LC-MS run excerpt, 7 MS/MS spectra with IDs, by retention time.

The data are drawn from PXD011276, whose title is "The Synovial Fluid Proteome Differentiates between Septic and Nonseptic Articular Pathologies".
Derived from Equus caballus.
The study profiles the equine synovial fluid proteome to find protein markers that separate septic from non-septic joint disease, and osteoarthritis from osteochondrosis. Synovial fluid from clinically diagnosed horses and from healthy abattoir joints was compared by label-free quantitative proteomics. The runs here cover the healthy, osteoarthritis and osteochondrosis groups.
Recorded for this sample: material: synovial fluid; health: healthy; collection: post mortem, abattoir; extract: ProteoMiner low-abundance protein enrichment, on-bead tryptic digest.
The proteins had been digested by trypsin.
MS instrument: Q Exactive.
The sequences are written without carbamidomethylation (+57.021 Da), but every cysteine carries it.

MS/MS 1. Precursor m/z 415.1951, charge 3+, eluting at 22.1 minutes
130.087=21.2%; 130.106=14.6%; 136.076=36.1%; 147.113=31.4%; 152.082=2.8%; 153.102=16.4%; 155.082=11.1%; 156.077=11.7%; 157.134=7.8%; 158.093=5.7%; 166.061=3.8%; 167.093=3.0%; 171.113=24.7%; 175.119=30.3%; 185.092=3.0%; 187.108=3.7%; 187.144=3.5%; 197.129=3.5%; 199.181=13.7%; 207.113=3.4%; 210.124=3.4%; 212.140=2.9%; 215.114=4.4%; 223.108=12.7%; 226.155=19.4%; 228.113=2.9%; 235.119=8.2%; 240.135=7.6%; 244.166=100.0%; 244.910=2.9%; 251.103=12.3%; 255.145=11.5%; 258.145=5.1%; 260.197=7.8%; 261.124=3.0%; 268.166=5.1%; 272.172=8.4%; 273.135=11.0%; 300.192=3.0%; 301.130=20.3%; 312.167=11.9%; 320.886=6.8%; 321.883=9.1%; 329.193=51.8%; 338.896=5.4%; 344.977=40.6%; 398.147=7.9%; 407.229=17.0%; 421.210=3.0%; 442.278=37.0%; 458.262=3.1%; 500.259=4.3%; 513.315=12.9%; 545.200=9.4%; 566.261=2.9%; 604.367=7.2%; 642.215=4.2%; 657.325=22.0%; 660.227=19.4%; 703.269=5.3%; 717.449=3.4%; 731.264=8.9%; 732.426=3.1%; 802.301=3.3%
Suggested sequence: HYDEDAAIGPR, 0.99
Mass error: +0.4 ppm
Peak identities:
136.076,imm(Y)
158.093,y1-17
175.119,y1
255.145,y2-17
268.166,internal IGP
272.172,y2
273.135,a2
301.130,b2
312.167,y3-17
329.193,y3
398.147,b3-18
442.278,y4
513.315,y5
545.200,b4
642.215,b5-18
660.227,b5
703.269,a6
731.264,b6
802.301,b7

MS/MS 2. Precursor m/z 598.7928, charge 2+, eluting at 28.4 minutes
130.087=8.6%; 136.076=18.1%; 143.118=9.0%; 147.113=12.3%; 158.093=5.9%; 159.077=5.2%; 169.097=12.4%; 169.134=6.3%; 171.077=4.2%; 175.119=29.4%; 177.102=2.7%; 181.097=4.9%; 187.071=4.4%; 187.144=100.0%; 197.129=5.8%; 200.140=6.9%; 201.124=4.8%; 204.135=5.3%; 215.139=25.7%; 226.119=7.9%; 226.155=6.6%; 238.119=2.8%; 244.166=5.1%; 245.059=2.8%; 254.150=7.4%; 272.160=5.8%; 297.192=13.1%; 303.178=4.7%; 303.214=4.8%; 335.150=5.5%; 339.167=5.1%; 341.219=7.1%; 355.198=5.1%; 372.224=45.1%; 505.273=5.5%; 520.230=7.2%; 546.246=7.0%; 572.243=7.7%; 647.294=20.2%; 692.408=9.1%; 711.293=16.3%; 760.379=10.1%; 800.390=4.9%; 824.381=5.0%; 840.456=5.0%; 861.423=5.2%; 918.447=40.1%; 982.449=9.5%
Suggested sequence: TLGTITM[Oxidation]QCR, 0.99
Mass error: +1.8 ppm | Protein's organism: Equus caballus
Peak identities:
158.093,y1-17
159.077,internal GT
175.119,y1
187.144,a2
197.129,b2-18
215.139,b2
244.166,a3
254.150,b3-18
272.160,b3
335.150,y2
355.198,b4-18
546.246,y4-64
647.294,y5-64
711.293,y5
760.379,y6-64
824.381,y6
861.423,y7-64
918.447,y8-64
982.449,y8

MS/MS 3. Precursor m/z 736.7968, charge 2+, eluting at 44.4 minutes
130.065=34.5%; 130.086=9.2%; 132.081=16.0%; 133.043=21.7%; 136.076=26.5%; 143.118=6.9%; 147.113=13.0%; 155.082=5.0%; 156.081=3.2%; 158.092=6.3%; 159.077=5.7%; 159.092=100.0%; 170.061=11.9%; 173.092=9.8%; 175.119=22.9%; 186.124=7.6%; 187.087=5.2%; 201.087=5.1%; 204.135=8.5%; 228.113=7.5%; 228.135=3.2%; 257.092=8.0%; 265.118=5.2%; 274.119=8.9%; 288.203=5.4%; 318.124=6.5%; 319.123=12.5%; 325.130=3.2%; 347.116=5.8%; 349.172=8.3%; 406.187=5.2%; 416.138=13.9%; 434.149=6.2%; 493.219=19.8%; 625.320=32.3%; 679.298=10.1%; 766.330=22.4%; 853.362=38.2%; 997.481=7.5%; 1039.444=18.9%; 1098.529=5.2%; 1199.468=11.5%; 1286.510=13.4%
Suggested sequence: WSCWSSWSACR, 0.99
Mass error: +2.0 ppm | Protein's organism: Equus caballus
Peak identities:
133.043,imm(C(cam))
158.092,y1-17
159.077,internal SA
159.092,imm(W)
175.119,y1
274.119,b2
318.124,y2-17
319.123,internal CW-28
347.116,internal CW
406.187,y3
416.138,b3-18
434.149,b3
493.219,y4
679.298,y5
766.330,y6
853.362,y7
1039.444,y8
1199.468,y9
1286.510,y10

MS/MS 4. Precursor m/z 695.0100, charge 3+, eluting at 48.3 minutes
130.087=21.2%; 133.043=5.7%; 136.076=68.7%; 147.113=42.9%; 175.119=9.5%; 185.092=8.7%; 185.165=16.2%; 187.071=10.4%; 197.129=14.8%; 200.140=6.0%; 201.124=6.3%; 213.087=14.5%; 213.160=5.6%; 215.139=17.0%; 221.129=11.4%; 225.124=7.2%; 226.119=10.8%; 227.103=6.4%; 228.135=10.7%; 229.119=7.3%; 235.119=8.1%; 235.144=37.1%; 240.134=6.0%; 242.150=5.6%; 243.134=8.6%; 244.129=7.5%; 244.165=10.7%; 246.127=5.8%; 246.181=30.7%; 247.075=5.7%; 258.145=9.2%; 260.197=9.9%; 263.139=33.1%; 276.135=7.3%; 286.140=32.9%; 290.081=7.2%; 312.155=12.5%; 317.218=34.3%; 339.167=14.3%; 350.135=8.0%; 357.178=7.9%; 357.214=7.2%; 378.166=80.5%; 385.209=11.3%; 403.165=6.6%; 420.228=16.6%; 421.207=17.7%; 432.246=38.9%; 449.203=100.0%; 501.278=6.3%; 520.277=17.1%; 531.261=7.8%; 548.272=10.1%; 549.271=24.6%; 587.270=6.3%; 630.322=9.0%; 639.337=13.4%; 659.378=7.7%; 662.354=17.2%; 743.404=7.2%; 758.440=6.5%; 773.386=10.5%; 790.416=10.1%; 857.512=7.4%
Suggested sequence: VLKDDVEMDTFQIECLK, 0.90
Mass error: +3.3 ppm | Protein's organism: Equus caballus
Peak identities:
130.087,y1-17
133.043,imm(C(cam))
147.113,y1
185.165,a2
213.160,b2
260.197,y2
420.228,y3
531.261,y4-18
549.271,y4
662.354,y5
773.386,y6-17
790.416,y6
Likely also present: RKTDELPQLVTLPHPNLHGPEILDVPSTVQK [z=5] - b4 501.278, b5 630.322, b6 743.404, y7 758.440

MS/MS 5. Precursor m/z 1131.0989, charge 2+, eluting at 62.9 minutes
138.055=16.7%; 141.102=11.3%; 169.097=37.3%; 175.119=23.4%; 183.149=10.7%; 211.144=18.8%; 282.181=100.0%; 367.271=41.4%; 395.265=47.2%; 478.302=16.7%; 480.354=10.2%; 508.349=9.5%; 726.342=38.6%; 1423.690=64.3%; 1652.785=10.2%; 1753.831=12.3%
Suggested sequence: IPALLTTQPMLQLDYTATDR, 0.90
Mass error: +2.6 ppm | Protein's organism: Equus caballus
Peak identities:
141.102,internal PA-28
169.097,internal PA
175.119,y1
183.149,a2
211.144,b2
282.181,b3
367.271,a4
395.265,b4
480.354,a5
508.349,b5
726.342,y6
1423.690,y12
1652.785,y14
1753.831,y15

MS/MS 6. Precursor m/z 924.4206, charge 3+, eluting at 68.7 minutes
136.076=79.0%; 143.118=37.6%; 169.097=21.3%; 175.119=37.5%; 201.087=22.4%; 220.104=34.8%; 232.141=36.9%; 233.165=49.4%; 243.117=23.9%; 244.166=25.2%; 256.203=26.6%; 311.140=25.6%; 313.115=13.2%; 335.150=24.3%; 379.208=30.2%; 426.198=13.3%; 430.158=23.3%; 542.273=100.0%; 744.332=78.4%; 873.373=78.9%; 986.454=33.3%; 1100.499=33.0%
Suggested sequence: FIDNTLYFVAENDENLESDYFGR, 0.90
Mass error: +0.0 ppm | Protein's organism: Equus caballus
Peak identities:
136.076,imm(Y)
175.119,y1
201.087,internal AE
232.141,y2
233.165,a2
311.140,internal YF
379.208,y3
430.158,internal AEND
542.273,y4
744.332,y6
873.373,y7
986.454,y8
1100.499,y9

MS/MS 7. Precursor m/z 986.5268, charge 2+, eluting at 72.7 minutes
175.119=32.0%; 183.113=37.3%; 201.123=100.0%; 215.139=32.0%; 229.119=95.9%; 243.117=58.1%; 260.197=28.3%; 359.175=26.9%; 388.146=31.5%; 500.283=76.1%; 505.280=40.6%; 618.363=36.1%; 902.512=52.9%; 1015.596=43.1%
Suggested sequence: EVLTGNDEVIGQVLNMLK, 0.90
Mass error: +2.2 ppm | Protein's organism: Equus caballus
Peak identities:
201.123,a2
215.139,internal LT
229.119,b2
260.197,y2
359.175,internal LNM
388.146,internal TGND
505.280,y4
618.363,y5
902.512,y8
1015.596,y9